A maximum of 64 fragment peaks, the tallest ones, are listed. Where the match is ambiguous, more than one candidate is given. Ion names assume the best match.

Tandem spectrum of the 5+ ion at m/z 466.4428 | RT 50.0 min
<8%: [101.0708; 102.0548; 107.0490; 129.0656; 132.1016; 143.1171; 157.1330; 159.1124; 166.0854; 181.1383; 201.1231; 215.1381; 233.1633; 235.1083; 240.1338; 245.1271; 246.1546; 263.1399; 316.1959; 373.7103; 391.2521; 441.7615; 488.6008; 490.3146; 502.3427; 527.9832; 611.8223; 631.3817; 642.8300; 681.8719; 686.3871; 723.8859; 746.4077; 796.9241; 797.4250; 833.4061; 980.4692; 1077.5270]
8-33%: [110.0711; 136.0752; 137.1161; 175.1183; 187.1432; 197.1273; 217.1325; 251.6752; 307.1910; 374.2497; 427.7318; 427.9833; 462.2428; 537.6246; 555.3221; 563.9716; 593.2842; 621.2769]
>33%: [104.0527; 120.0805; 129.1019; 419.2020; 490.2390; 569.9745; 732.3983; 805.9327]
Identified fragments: y1 (175.12); y2 (246.15); y3 (374.25); y4 (502.34); y4 2+ (251.68); y5 (631.38); y5 2+ (316.20); y6 (746.41); y6 2+ (373.71); y11 2+ (681.87); y12 2+ (732.40); y12 3+ (488.60); y13 2+ (805.93); y13 3+ (537.62); y14 3+ (569.97); b3 (419.20); b4 (490.24); b5 (621.28); b18 2+ (1077.53); y5-H2O 2+ (307.19); y12-NH3 2+ (723.89); y13-H2O 2+ (796.92); y13-NH3 2+ (797.43); a4 (462.24); a5 (593.28); int(TL-CO) (187.14); int(TL-H2O) (197.13); int(TL) (215.14); int(PF-CO) (217.13); int(PF) (245.13); immonium E (102.05); immonium M (104.05); immonium F (120.08)
Sequence: RFDAMPFTLRAFEDEKKAR
Assignment confidence: very strong
Runners-up: none in contention
Theoretical neutral mass: 2327.1845 Da
Mass error: -2.9 ppm
Share of listed intensity explained: 74%
Backbone bonds with an ion: 12 of 18
Precursor neutral mass: 2327.178 Da
Residues whose order the peaks leave open: R1-D3, L9-E13

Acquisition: The sample is from Homo sapiens. Sample conditions: material: cell lysate; method: SILAC, Q Exactive; silac pair: MCF-10A vs MCF-7. The digestion used trypsin. Fragmentation was carried out by HCD.